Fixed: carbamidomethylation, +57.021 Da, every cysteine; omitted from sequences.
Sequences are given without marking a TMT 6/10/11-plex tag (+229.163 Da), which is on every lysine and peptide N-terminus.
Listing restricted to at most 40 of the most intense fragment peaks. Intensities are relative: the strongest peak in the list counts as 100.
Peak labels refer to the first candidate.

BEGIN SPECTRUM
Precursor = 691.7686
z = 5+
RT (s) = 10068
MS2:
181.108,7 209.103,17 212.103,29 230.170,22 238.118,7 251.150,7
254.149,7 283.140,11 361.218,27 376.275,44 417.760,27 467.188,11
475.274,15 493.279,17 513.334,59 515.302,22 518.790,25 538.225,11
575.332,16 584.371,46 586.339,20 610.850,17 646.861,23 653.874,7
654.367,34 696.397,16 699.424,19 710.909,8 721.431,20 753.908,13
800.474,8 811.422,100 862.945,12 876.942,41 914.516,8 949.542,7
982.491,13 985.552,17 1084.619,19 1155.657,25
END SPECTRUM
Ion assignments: 376.275 (y1 +K), 513.334 (y2 +H), 584.371 (y3 +A), 721.431 (y4 +H), 361.218 (y4++), 417.760 (y5++ +L), 949.542 (y6 +D), 475.274 (y6++), 518.790 (y7++ +S), 575.332 (y8++ +L), 610.850 (y9++ +A), 654.367 (y10++ +S), 710.909 (y11++ +L), 515.302 (b3 +VAD), 586.339 (b4 +A), 699.424 (b5 +L), 800.474 (b6 +T), 914.516 (b7 +N), 985.552 (b8 +A), 1084.619 (b9 +V), 1155.657 (b10 +A), 646.861 (b11++ +H), 696.397 (b12++ +V), 753.908 (b13++ +D), 811.422 (b14++ +D), 876.942 (b15++ +M), 982.491 (b17++ +PN), 181.108 (internal AH-CO), 209.103 (internal AH), 212.103 (internal PN), 251.150 (internal LH), 283.140 (internal PNA), 467.188 (internal HVDD), 230.170 (whole tag)
Interpretation: VADALTNAVAHVDDMPNALSALSDLHAHK
Conf.: 0.99
Mods: only the fixed ones; Chemical formula: C144[13C]8H246N40[15N]2O47S; Intensity explained: 93%; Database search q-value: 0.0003; From protein: Hemoglobin subunit alpha (HBA1, P69905); Position in protein: 63-91; Species: Homo sapiens; Observed mass: 3453.807 Da; Order not fixed by the main ion series: V1-D3, P16-N17

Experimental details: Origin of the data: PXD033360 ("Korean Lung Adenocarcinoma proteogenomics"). Sampled organism(s): Homo sapiens. Sample conditions: material: lung tissue; clinical group: never-smoker lung adenocarcinoma without EGFR or ALK alteration; extract: tryptic peptides, high-pH reversed-phase fraction, global proteome; fraction: 12. The proteins were cleaved with trypsin. These are HCD spectra acquired on Q Exactive.